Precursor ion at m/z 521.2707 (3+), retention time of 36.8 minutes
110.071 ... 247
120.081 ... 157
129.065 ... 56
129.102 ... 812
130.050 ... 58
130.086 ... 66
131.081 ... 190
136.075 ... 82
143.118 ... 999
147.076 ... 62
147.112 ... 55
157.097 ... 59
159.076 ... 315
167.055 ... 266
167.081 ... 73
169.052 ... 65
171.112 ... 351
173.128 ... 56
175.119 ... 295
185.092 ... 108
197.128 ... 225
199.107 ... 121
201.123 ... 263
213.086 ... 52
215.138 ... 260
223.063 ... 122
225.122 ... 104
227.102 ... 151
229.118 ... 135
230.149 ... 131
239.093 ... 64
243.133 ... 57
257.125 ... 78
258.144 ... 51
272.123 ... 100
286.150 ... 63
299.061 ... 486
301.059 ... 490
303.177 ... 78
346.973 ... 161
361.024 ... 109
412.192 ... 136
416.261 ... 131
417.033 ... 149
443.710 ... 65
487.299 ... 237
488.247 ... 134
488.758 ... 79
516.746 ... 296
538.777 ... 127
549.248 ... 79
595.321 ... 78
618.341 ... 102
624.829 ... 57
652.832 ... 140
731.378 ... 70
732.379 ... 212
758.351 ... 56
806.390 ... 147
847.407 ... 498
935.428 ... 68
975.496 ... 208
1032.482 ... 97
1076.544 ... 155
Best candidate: TGVDLTKDNMALQR - 99%
Monoisotopic mass: 1560.7930 Da
Precursor error: -1.7 ppm
Intensity explained: 28%
Organism: Homo sapiens
Precursor neutral mass: 1560.790 Da
Labelled peaks: a2 131.08 | b2 159.08 | y1 175.12 | a3 230.15 | b3 258.14 | internal GVD 272.12 | y2-NH3 286.15 | y2 303.18 | y3 416.26 | y4 487.30 | y9++ 538.78 | y10++ 595.32 | y5 618.34 | y11++ 652.83 | y6 732.38 | y7 847.41 | y8 975.50 | y9 1076.54

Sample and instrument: The sample under study is from Homo sapiens. Experimental condition: clinical group: rheumatoid arthritis; material: CD8+ T cells; treatment: tocilizumab; time: 4 months; method: LC-MS/MS Q Exactive. Dissociation method: HCD.